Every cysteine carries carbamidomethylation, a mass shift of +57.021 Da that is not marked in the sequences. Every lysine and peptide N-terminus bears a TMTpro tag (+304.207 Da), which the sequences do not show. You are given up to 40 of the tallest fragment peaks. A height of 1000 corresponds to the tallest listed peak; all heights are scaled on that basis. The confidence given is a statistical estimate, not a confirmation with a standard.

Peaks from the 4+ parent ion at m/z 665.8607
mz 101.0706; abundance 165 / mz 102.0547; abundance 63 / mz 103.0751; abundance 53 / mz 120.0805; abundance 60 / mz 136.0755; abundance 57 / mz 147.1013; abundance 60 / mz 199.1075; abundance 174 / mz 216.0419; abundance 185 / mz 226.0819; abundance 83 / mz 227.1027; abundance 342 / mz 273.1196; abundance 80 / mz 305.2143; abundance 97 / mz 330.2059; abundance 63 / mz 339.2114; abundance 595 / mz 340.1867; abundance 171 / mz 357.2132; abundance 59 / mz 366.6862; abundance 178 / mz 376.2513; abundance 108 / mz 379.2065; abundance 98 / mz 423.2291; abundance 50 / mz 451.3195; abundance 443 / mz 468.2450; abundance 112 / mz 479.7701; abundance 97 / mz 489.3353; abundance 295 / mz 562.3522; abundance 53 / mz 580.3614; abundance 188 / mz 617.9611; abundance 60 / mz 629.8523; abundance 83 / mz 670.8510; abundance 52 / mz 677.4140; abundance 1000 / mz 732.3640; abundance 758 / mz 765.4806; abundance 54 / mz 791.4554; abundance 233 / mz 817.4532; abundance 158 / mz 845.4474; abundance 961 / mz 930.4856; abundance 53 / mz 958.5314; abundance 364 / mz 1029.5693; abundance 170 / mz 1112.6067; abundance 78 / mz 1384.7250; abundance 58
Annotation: y3+ = 677.4140 | b4+ = 845.4474 | b3+ = 732.3640 | y3++ = 339.2114 | y1+ = 451.3195 | b5+ = 958.5314 | int(PE) = 227.1027 | b2+ = 489.3353 | y4+ = 791.4554 | y2+ = 580.3614 | imm. Y(ph) = 216.0419 | int(TP) = 199.1075 | int(PEL) = 340.1867 | b6+ = 1029.5693 | imm. Q = 101.0706 | a4+ = 817.4532 | int(PELQ) = 468.2450 | b1+ = 376.2513 | whole tag = 305.2143 | y8++ = 629.8523 | int(TNG) = 273.1196 | b7-H2O+ = 1112.6067 | y3-H2O++ = 330.2059 | imm. E = 102.0547 | b10-H2O+ = 1384.7250 | imm. Y = 136.0755 | y2-H2O+ = 562.3522
Best match: ALY[Phospho]LIATNGTPELQNPEK
Confidence in the match: confident
Other candidates: nothing close
PTMs: phosphorylation on Y3 | Formula: C104[13C]14H193N24[15N]4O38P | Calculated mass: 2659.4119 Da | Precursor error: +0.7 ppm | Explained intensity: 88% | Bonds covered: 11 of 17 | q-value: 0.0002

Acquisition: In terms of species, the sample is from Homo sapiens. Sample conditions: material: pancreatic cancer cells. The protease here was trypsin. Instrument and fragmentation method: Orbitrap Exploris 480, HCD.